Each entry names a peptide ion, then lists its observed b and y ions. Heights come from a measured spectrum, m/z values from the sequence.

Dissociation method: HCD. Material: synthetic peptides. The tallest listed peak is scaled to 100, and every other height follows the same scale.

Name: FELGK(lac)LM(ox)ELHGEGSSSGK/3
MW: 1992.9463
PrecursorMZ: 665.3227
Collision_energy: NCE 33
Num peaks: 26
147.113 23 y1
204.134 16 y2
277.118 100 b2
291.166 14 y3
378.198 7 y4
390.202 4 b3
423.191 10 y9++
447.224 3 b4
465.230 3 y5
479.733 4 y10++
522.252 16 y6
544.254 5 y11++
617.772 17 y12++
651.294 8 y7
674.314 29 y13++
708.316 51 y8
765.369 3 b13++
774.372 11 y14++
802.883 31 y15++
845.375 42 y9
859.425 24 y16++
923.946 3 y17++
958.459 23 y10
1087.501 12 y11
1234.537 13 y12
1347.621 6 y13

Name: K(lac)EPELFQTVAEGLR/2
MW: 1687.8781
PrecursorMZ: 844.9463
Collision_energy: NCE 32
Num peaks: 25
175.119 10 y1
330.166 38 b2
345.224 12 y3
427.219 4 b3
474.267 6 y4
545.304 19 y5
556.261 5 b4
567.319 1 y10++
608.316 1 b10++
631.841 1 y11++
644.373 8 y6
669.345 5 b5
680.367 56 y12++
744.888 1 y13++
745.420 25 y7
816.414 2 b6
873.479 36 y8
944.472 1 b7
1020.547 68 y9
1045.520 1 b8
1133.631 26 y10
1262.674 10 y11
1359.727 100 y12
1488.769 3 y13
1514.774 1 b13

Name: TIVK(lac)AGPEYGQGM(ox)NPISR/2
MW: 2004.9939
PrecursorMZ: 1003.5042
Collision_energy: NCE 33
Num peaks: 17
175.119 100 y1
215.139 64 b2
262.151 17 y2
314.207 26 b3
472.288 38 y4
514.324 17 b4
586.331 14 y5
682.817 6 y12++
711.328 7 y13++
790.388 18 y7
918.446 9 y8
975.468 39 y9
1088.562 8 b10
1138.531 19 y10
1364.626 37 y12
1421.648 63 y13
1492.685 47 y14

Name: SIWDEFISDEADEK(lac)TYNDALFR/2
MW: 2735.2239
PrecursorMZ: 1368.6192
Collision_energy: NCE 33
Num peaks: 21
175.119 34 y1
201.123 18 b2
322.187 21 y2
387.203 11 b3
435.271 13 y3
502.230 14 b4
506.309 100 y4
621.336 16 y5
631.272 20 b5
735.378 27 y6
778.341 10 b6
898.442 29 y7
999.489 45 y8
1199.605 30 y9
1328.648 39 y10
1443.675 24 y11
1514.712 31 y12
1643.755 21 y13
1758.782 8 y14
1845.814 46 y15
1958.898 9 y16

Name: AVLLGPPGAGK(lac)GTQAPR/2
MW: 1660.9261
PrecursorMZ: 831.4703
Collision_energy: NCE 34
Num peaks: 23
171.113 23 b2
175.119 8 y1
272.172 6 y2
284.197 31 b3
343.209 4 y3
397.281 1 b4
454.302 2 b5
471.267 2 y4
551.355 1 b6
556.296 27 y11++
572.315 2 y5
604.823 100 y12++
629.337 10 y6
633.333 12 y13++
829.453 3 y7
886.474 16 y8
957.511 6 y9
1014.533 13 y10
1111.585 48 y11
1208.638 52 y12
1265.660 63 y13
1378.744 12 y14
1491.828 2 y15

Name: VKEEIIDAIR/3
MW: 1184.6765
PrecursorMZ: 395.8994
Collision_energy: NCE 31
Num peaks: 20
175.119 27 y1
180.124 1 y3++
228.171 6 b2
237.637 2 y4++
243.632 2 b4++
288.203 12 y2
294.179 3 y5++
357.213 3 b3
359.240 36 y3
474.267 100 y4
486.256 12 b4
543.811 3 y9++
587.351 17 y5
599.340 26 b5
700.435 1 y6
712.424 1 b6
827.451 1 b7
829.478 1 y7
898.488 1 b8
958.520 1 y8

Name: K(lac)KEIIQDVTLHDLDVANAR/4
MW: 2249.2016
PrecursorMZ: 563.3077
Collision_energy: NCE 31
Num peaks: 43
175.119 34 y1
216.122 2 y4++
246.156 9 y2
286.176 1 b4++
309.843 1 b7+++
323.169 2 y6++
342.718 5 b5++
360.199 22 y3
375.200 8 y10+++
379.711 1 y7++
414.243 1 b10+++
431.236 53 y4
458.261 8 b3
464.261 8 b7++
480.248 1 y13+++
505.754 56 y9++
530.305 35 y5
560.629 2 y15+++
571.345 100 b4
574.309 1 b14+++
598.323 1 y16+++
612.820 25 y11++
645.331 27 y6
662.354 32 y12++
684.429 41 b5
689.390 1 b11++
719.868 60 y13++
746.904 2 b12++
758.416 15 y7
783.897 13 y14++
840.439 1 y15++
860.959 19 b14++
873.442 33 y8
910.494 3 b15++
927.515 11 b7
1010.501 26 y9
1026.583 3 b8
1123.585 3 y10
1127.631 1 b9
1224.633 3 y11
1240.715 1 b10
1323.702 1 y12
1720.912 1 b14

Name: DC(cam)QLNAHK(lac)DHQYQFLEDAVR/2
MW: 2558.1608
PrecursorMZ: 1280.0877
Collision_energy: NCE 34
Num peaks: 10
175.119 71 y1
274.187 15 y2
345.224 100 y3
460.251 25 y4
702.378 12 y6
849.446 20 y7
929.448 14 y14++
1140.568 31 y9
1142.559 17 y18++
1405.686 38 y11

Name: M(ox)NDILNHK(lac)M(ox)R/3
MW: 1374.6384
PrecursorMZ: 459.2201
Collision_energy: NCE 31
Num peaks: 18
175.119 100 y1
261.639 1 y3++
262.086 20 b2
330.168 31 y4++
377.113 15 b3
387.190 97 y5++
443.732 97 y6++
490.197 3 b4
500.274 46 y7++
522.270 33 y3
557.787 59 y8++
603.281 3 b5
614.809 18 y9++
659.329 35 y4
717.324 3 b6
773.372 31 y5
854.383 2 b7
886.456 15 y6

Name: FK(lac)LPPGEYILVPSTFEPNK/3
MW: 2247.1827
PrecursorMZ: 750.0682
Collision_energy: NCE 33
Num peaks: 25
147.113 5 y1
244.129 3 y4++
261.156 6 y2
348.192 9 b2
356.705 1 b6++
358.208 41 y3
421.226 8 b7++
460.230 13 y8++
461.276 8 b3
487.251 5 y4
502.758 8 b8++
509.764 2 y9++
558.329 4 b4
559.300 2 b9++
634.320 6 y5
712.403 3 b6
735.367 7 y6
822.399 11 y7
841.445 59 b7
919.452 100 y8
1004.509 72 b8
1018.520 16 y9
1117.593 18 b9
1131.604 12 y10
1230.677 5 b10

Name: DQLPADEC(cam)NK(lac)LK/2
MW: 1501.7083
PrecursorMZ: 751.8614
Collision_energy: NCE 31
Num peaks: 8
147.113 14 y1
244.093 100 b2
260.197 3 y2
357.177 8 b3
460.313 3 y3
574.356 1 y4
769.336 1 b7
863.429 1 y6

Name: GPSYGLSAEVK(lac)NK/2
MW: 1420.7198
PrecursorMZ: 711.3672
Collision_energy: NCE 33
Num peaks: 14
147.113 46 y1
155.081 31 b2
242.114 39 b3
261.156 81 y2
405.177 11 b4
461.272 8 y3
560.340 9 y4
575.282 9 b6
760.420 17 y6
847.452 47 y7
960.536 15 y8
1017.557 100 y9
1180.621 19 y10
1267.653 19 y11

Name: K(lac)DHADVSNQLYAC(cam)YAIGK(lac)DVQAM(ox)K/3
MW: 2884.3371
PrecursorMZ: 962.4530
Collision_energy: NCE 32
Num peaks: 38
147.113 35 y1
294.148 18 y2
316.150 3 b2
320.140 3 b5++
354.173 2 y6++
365.185 34 y3
453.209 11 b3
454.231 2 y7++
470.212 18 b8++
493.244 37 y4
524.246 9 b4
534.241 31 b9++
539.284 20 y9++
590.783 57 b10++
592.312 27 y5
672.315 19 b11++
707.339 24 y6
707.833 26 b12++
736.350 26 y12++
738.342 38 b6
771.868 5 y13++
787.849 4 b13++
825.374 9 b7
853.400 2 y14++
907.455 14 y7
939.417 20 b8
964.477 100 y8
1030.993 7 y17++
1067.475 58 b9
1077.561 52 y9
1124.043 6 y19++
1148.598 25 y10
1180.559 40 b10
1217.075 2 y21++
1311.661 10 y11
1343.623 31 b11
1414.660 11 b12
1471.692 11 y12

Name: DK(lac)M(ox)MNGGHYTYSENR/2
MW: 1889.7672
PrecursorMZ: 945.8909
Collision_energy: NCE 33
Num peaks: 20
175.119 43 y1
289.162 42 y2
316.150 98 b2
418.204 16 y3
463.186 24 b3
505.237 45 y4
535.239 22 y8++
592.260 19 y10++
649.281 14 y11++
668.300 57 y5
769.348 87 y6
788.319 11 y13++
932.411 100 y7
959.371 13 b8
1069.470 42 y8
1126.491 49 y9
1183.513 99 y10
1223.482 11 b10
1297.556 60 y11
1428.596 23 y12